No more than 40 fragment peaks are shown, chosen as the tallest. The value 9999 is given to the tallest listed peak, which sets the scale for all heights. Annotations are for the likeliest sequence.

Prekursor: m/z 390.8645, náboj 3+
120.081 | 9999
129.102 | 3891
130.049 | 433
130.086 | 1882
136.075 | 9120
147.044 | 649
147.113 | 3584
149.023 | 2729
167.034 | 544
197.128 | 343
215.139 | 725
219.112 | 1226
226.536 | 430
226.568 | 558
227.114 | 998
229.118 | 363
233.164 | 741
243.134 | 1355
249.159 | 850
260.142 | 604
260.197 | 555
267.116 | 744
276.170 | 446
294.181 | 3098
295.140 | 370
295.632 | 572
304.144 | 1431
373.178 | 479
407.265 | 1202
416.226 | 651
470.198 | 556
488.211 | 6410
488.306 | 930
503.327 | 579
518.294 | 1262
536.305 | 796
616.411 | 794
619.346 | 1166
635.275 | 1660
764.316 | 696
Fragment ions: 120.081 [immonium F] | 129.102 [y1-H2O] | 130.086 [y1-NH3] | 147.113 [y1] | 215.139 [int(EI-CO)] | 227.114 [b2-NH3] | 243.134 [int(EI)] | 260.142 [y4-NH3++] | 276.170 [y2-H2O] | 294.181 [y2] | 373.178 [b3] | 407.265 [y3] | 470.198 [b4-H2O] | 488.211 [b4] | 518.294 [y4-H2O] | 536.305 [y4] | 635.275 [b5] | 764.316 [b6]
Peptide call: SREDFEIFK (99%)
Elemental formula: C53H79N13O17; Calculated monoisotopic mass: 1169.5717 Da; Backbone bonds with an ion: 6 of 8; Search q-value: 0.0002; Source protein: D-aminopeptidase (Ferpe_2064, H9UF17); Observed mass: 1169.572 Da

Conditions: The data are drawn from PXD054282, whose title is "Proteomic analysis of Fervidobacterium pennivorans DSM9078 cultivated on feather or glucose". The analysed material came from Fervidobacterium pennivorans DSM 9078. Recorded for this sample: strain: DSM 9078; genome: CP003260. Protease: trypsin. Source instrument: Orbitrap Exploris 480.